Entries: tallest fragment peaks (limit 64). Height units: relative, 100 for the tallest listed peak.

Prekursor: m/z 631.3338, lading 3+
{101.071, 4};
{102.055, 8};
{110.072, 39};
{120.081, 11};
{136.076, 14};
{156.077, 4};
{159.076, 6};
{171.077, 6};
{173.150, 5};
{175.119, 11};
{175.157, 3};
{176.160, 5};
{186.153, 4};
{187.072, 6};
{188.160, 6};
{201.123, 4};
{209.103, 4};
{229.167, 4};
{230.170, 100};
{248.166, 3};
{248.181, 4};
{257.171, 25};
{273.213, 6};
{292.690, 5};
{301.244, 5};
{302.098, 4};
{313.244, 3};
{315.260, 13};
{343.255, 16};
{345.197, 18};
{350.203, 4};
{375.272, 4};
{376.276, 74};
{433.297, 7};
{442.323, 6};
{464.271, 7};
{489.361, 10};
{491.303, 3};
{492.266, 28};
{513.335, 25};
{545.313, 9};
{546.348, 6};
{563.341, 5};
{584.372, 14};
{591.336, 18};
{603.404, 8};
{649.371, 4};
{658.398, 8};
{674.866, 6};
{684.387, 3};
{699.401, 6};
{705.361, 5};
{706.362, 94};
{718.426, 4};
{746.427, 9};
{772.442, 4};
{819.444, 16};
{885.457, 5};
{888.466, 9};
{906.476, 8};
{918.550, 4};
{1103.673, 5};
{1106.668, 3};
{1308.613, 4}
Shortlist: {"[TMT6plex]-DFVDLSTGEDAHK[TMT6plex]": 0.99}
Mods: a TMT 6/10/11-plex tag on the N-terminus and a TMT 6/10/11-plex tag on K13
Chemical formula: C77[13C]8H132N18[15N]2O28
Calculated mass: 1890.9729 Da
Protein: Translation initiation factor eIF2 assembly protein (Cdc123, Q8CII2)
Species: Mus musculus
Measured neutral mass: 1890.980 Da
Residues the ladder does not order: G8-E9
Peak assignments: 376.276 (y1) | 513.335 (y2) | 257.171 (y2 2+) | 584.372 (y3) | 292.690 (y3 2+) | 699.401 (y4) | 350.203 (y4 2+) | 885.457 (y6) | 345.197 (b1) | 492.266 (b2) | 591.336 (b3) | 706.362 (b4) | 819.444 (b5) | 906.476 (b6) | 1308.613 (b10) | 888.466 (b6-H2O) | 464.271 (a2) | 563.341 (a3) | 159.076 (int. TG) | 187.072 (int. GE) | 201.123 (int. LS) | 209.103 (int. AH) | 302.098 (int. GED) | 102.055 (imm E) | 110.072 (imm H) | 120.081 (imm F) | 230.170 (tag ion)

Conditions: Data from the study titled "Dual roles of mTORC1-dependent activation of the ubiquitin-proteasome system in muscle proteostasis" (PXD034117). Origin (species): Mus musculus. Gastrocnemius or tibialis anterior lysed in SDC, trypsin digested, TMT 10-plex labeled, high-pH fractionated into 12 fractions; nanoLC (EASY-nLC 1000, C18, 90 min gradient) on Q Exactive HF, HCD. Sample details: material: skeletal muscle. Peptides were generated by digestion with trypsin. Source instrument: Q Exactive HF.